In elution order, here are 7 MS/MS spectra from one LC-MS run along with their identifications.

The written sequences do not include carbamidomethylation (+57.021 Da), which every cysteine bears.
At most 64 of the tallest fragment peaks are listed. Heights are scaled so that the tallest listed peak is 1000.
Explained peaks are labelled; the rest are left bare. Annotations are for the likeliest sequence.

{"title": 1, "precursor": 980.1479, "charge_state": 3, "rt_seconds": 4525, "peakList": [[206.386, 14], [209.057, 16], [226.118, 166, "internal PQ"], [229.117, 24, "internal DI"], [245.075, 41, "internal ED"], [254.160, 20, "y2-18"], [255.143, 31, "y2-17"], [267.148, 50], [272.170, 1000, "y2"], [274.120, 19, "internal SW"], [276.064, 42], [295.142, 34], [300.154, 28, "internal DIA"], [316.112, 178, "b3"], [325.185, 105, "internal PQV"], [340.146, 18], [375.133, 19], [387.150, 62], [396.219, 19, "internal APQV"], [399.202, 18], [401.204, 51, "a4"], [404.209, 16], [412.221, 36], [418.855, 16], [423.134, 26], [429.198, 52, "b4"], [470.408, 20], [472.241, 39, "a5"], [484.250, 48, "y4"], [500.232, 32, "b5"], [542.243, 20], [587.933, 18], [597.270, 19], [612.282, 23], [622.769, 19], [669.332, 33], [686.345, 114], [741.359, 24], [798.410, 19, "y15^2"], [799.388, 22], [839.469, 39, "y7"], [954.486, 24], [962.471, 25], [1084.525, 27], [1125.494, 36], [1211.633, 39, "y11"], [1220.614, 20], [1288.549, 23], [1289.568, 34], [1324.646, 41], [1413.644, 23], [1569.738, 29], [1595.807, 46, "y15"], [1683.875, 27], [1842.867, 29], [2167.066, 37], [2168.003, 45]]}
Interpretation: AEDIAPQVSWGTSPGMVTGVDQKVPDPR isolated at M+1 - fairly high, 90%
Modified residues: none
Bonds covered: 8 of 27
Protein: 3-isopropylmalate dehydratase large subunit (leuC, A0A0K2GK01)
Location: 282-309
Organism: Nitrospira moscoviensis
Stretches of unproven order: A1-D3, P6-S13, P14-V17, T18-D21, Q22-V24, P25-D26, P27-R28

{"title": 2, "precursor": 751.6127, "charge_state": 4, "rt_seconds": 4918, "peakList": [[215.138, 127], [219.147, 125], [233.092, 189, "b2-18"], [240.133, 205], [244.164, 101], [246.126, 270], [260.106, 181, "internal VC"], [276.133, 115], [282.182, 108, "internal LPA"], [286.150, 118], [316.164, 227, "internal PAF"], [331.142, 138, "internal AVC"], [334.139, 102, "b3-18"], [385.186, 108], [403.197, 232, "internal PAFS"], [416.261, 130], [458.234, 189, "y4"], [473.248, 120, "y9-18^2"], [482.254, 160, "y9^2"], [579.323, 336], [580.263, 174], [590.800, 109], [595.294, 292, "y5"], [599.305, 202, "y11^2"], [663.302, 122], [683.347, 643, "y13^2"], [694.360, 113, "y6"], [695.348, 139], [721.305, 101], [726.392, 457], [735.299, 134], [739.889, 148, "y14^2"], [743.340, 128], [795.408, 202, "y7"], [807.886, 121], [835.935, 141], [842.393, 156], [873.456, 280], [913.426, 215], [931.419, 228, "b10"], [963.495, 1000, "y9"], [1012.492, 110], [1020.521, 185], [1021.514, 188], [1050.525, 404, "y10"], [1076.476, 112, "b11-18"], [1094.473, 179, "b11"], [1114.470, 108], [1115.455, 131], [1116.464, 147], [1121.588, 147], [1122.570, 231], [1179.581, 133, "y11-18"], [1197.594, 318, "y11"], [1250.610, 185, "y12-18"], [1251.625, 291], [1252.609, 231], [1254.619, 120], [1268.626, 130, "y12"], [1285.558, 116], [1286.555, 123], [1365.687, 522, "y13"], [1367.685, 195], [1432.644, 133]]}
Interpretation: YSTPGPAGAEYVAVCLPAFSPATVHRDPA isolated at M+2 - fairly high, 90%
Modified residues: only the fixed ones
Bonds covered: 12 of 28
Protein: Cupin (NITMOv2_4099, A0A0K2GHS6)
Location: 93-121
Organism: Nitrospira moscoviensis
Stretches of unproven order: Y1-E10, V12-C15, P21-A22, R26-A29

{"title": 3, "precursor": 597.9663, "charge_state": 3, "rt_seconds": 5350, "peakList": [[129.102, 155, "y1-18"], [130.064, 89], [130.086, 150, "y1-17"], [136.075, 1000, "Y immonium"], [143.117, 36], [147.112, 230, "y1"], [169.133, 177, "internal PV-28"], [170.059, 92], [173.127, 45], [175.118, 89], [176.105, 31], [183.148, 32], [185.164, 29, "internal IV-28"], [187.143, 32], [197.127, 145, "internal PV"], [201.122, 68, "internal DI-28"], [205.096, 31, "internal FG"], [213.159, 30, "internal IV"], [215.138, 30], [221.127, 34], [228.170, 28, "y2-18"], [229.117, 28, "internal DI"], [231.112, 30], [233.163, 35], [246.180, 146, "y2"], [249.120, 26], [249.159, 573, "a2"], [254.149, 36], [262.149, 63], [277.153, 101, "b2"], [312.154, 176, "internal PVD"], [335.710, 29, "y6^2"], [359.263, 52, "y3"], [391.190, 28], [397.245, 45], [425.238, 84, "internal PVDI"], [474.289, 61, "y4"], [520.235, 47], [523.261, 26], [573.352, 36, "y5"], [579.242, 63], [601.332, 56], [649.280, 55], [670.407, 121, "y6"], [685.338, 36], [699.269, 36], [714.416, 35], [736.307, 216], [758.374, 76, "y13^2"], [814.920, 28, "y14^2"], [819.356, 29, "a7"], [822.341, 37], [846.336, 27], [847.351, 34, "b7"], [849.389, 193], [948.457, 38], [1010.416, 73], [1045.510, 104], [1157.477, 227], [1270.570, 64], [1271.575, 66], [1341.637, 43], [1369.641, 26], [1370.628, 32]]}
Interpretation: YLFGTNEQFPVDIVK + a sodium ion in place of a proton (+21.982 Da) (site open) - fairly high, 90%
Protein: Putative Nitrite oxidoreductase, cytochrome c containing membrane subunit (NITMOv2_3640, A0A0K2GHE3)
Location: 441-455
Organism: Nitrospira moscoviensis

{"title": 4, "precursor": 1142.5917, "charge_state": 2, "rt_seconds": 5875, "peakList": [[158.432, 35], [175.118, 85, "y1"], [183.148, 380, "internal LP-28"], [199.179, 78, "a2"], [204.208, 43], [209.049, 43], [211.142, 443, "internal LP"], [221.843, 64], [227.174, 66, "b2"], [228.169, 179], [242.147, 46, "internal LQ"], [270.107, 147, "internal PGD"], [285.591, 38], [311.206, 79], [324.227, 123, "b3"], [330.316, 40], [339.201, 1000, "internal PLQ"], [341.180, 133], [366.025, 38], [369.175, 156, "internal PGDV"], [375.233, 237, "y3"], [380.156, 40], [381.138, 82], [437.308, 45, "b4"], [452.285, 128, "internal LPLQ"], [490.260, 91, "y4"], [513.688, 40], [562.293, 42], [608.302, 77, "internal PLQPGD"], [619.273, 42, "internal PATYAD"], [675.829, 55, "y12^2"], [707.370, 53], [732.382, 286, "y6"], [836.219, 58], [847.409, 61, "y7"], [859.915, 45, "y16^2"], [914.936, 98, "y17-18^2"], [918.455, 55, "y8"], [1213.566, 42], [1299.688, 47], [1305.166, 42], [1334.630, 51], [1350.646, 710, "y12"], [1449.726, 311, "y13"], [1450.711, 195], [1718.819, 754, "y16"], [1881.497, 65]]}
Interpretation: LLPLQPGDVPATYADIEDLSR isolated at M+1 - high, 98%
Modified residues: none
Bonds covered: 12 of 20
Protein: Putative 37.6 kDa protein in cld 5'region (NITMOv2_4523, A0A0K2GJV1)
Location: 293-313
Organism: Nitrospira moscoviensis
Stretches of unproven order: P6-D8, P10-Y13, I16-E17, L19-S20

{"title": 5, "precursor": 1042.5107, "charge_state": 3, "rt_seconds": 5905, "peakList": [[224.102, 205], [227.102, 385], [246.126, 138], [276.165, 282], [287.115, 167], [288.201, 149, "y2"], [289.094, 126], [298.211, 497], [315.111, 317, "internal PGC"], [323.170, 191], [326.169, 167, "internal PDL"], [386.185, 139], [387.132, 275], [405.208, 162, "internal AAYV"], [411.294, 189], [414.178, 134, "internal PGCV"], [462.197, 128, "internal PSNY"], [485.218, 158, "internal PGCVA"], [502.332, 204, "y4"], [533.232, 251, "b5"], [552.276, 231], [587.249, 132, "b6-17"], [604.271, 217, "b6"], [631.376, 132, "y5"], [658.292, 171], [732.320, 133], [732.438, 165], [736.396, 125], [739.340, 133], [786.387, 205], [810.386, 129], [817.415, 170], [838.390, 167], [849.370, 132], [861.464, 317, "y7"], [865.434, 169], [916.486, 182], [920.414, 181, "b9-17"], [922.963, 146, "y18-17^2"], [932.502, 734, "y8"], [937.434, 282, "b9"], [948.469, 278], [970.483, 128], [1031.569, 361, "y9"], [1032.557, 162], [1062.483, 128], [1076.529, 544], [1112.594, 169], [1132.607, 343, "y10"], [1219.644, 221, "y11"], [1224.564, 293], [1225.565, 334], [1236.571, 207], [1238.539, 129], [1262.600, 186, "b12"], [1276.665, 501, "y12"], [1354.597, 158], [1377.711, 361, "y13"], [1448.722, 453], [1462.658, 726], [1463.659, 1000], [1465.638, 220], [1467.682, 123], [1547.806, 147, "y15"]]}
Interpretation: APSNYAAYVPDLPGCVATGSTVAETETLIR isolated at M+2 - high, 99%
Modified residues: only the fixed ones
Bonds covered: 15 of 29
Protein: HicB-like antitoxin of toxin-antitoxin system domain-containing protein (NITMOv2_4354, A0A0K2GIF7)
Location: 10-39
Organism: Nitrospira moscoviensis
Stretches of unproven order: A1-Y5, A7-V9, P10-L12, P13-C15, V16-A17, E24-T25, T27-L28, I29-R30

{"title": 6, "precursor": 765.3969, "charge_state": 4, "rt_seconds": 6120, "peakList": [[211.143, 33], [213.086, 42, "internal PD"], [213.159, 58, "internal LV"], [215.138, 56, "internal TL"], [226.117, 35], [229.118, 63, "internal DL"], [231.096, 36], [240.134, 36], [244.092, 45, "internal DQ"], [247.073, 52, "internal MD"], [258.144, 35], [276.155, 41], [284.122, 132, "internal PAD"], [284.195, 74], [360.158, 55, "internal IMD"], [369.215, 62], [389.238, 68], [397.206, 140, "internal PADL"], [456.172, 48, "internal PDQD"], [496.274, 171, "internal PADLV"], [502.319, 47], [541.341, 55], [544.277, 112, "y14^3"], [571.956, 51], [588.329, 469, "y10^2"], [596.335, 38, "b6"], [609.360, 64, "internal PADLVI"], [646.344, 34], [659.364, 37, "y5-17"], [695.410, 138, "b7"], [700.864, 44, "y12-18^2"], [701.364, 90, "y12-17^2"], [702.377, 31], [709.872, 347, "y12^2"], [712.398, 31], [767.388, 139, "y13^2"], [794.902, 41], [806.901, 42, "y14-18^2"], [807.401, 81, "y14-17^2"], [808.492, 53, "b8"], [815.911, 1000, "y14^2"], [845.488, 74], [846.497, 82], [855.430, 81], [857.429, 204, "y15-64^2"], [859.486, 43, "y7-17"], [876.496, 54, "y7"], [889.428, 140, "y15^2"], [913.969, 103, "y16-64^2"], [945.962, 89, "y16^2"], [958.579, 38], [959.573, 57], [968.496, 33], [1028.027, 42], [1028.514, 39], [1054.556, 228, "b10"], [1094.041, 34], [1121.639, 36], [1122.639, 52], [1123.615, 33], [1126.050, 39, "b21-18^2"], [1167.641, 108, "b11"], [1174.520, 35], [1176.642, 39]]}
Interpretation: AKPADLVIMDILM[Oxidation]PDQDGLESIMTLRR isolated at M+1 - fairly high, 90%
Modified residues: oxidation on M13
Bonds covered: 11 of 26
Protein: Signal transduction response regulator, receiver domain (NITMOv2_0172, A0A0K2G7M4)
Location: 43-69
Organism: Nitrospira moscoviensis
Stretches of unproven order: A1-L6, M9-D10, Q16-D17, G18-E20, S21-R27

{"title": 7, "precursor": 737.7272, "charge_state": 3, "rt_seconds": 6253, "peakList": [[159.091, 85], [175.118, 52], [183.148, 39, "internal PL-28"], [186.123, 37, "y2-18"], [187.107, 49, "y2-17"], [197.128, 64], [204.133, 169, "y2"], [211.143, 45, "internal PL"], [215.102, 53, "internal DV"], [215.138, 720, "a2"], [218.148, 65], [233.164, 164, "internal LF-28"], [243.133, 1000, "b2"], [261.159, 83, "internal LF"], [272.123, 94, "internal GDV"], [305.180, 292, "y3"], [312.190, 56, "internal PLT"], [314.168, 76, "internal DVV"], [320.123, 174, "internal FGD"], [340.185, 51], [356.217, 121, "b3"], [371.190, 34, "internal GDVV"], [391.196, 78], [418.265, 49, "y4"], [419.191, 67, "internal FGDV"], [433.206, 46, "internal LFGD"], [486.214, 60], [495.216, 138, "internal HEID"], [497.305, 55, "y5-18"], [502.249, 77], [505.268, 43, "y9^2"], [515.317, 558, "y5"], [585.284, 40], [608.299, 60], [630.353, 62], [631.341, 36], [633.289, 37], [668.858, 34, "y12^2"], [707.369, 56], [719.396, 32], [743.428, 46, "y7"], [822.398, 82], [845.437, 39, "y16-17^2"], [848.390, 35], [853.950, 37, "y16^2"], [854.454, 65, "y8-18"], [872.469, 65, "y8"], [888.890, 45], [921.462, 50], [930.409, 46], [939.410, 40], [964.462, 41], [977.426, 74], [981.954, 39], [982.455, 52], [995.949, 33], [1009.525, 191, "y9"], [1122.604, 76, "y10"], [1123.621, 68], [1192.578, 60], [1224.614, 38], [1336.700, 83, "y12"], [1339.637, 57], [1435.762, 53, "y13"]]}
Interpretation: IELFGDVVDVIHEIDPLTGK isolated at M+2 - high, 99%
Modified residues: none
Bonds covered: 13 of 19
Protein: UvrABC system protein B (uvrB, A0A0K2GG86)
Location: 213-232
Organism: Nitrospira moscoviensis
Stretches of unproven order: I1-E2, G5-V7, D9-V10, I14-D15, G19-K20

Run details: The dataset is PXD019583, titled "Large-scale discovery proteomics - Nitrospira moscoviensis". The sample was obtained from Nitrospira moscoviensis. Sample conditions: run type: fraction series; strain: M-1; genome: NZ_CP011801.1; material: cells; medium: NOB mineral salts medium with nitrite; setting: membrane bioreactor, steady state; extract: soluble protein fraction, high pH reversed-phase fractionated; fraction: high pH fraction 6. The sample was digested using trypsin. The peptides were measured on Q Exactive.